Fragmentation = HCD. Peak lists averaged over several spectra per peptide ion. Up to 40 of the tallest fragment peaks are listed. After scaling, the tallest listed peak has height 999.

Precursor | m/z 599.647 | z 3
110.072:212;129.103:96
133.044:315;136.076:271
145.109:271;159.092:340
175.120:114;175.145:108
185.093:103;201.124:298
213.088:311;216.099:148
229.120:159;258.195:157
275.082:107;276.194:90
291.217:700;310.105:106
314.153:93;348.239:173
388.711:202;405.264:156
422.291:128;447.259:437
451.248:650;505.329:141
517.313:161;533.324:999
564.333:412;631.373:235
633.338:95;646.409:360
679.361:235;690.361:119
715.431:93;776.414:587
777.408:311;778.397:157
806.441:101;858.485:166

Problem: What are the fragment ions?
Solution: y1 at 291.22; y2 at 451.25; y3 at 564.33; y4 at 679.36; y5 at 776.41; y5 2+ at 388.71; b1 at 258.20; b2 at 405.26; b3 at 533.32; b4 at 646.41; b5 at 806.44; a3 at 505.33; internal-PD-CO at 185.09; internal-DI-CO at 201.12; internal-PD at 213.09; internal-NT at 216.10; internal-DI at 229.12; internal-C[Carbamidomethyl]N at 275.08; C(cam) immonium at 133.04; cleaved tag at 145.11; y5 M+1 at 777.41

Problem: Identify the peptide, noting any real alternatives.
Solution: [iTRAQ4plex]-LFQIC[Carbamidomethyl]NTPDIC[Carbamidomethyl]K[iTRAQ4plex] - high

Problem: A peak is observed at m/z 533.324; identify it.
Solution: It is b3 at m/z 533.324: the first 3 residues (LFQ), charge 1+.